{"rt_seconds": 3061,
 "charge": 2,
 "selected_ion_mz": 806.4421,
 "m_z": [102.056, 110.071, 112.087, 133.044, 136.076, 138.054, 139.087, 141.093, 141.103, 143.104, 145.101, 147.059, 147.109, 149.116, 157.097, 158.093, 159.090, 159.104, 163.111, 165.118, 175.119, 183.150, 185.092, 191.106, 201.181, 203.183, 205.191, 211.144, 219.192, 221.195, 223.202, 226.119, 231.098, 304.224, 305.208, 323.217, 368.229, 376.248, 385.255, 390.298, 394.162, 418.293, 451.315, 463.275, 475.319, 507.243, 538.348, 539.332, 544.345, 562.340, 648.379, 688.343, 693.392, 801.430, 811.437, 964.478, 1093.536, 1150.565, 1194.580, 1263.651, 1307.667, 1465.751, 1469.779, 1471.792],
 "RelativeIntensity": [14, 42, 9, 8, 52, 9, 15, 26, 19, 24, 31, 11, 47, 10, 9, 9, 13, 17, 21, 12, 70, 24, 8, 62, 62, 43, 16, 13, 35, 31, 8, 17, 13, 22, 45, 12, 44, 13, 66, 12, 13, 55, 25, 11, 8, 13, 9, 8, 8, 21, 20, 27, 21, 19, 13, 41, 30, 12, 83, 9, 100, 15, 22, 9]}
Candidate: (itraq8)-ITEYLC(pam)EPLR [0.75]
Fragment ions:
mz,ion
175.119,y1
385.255,y3
688.343,y5
801.430,y6
964.478,y7
1093.536,y8
1194.580,y9
418.293,b1
648.379,b3
811.437,b4
158.093,y1-NH3
368.229,y3-NH3
390.298,a1
394.162,int. TEY
507.243,int. TEYL
102.056,immonium E
112.087,immonium R-NH3
136.076,immonium Y

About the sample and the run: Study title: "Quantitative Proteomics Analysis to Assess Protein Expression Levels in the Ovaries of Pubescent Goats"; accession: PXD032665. The sample was obtained from Capra hircus. Recorded for this sample: strain: Anhui white goat; material: ovary; itraq mix: prepubertal and pubertal ovaries. Enzymatic digestion was performed using trypsin. The spectra were recorded on Q Exactive HF.